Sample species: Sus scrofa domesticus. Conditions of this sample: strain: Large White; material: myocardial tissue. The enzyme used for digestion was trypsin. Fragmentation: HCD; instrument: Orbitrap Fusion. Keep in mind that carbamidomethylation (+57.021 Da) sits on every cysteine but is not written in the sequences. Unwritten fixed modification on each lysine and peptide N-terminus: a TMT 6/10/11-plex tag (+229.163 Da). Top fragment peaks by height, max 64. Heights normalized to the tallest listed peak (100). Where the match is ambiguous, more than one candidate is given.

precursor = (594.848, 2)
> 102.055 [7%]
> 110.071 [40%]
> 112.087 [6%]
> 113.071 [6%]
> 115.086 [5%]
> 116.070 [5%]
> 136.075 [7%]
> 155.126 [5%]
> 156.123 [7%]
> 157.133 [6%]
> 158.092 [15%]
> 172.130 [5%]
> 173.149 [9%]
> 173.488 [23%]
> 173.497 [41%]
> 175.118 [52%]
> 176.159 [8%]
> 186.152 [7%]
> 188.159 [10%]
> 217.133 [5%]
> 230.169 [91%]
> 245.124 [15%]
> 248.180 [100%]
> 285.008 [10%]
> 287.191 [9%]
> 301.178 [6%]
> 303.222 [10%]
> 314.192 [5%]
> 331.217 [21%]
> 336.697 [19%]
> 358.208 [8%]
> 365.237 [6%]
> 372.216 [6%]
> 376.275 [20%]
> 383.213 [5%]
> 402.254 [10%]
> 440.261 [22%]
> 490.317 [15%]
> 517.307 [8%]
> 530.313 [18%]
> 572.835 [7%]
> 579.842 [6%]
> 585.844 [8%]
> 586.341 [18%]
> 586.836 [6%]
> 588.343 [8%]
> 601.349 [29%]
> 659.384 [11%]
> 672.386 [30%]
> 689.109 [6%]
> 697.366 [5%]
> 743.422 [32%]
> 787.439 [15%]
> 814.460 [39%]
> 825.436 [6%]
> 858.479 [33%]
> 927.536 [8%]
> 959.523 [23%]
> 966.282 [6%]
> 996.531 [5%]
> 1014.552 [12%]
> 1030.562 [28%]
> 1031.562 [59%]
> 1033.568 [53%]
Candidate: TAQAAAALSR (0.99)
Mods: only the fixed ones | Calculated monoisotopic mass: 1187.6825 Da | Bonds covered: 9 of 9 | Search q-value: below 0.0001 | Neutral mass: 1187.681 Da | Order not fixed by the main ion series: none
What each peak is:
112.087,imm R-NH3
158.092,y(1)-NH3
175.118,y(1)
230.169,tag ion
245.124,y(2)-NH3
303.222,a(1)
331.217,b(1)
358.208,y(3)-NH3
402.254,b(2)
517.307,y(5)
530.313,b(3)
585.844,p-H2O++
588.343,y(6)
601.349,b(4)
659.384,y(7)
672.386,b(5)
743.422,b(6)
787.439,y(8)
814.460,b(7)
858.479,y(9)
927.536,b(8)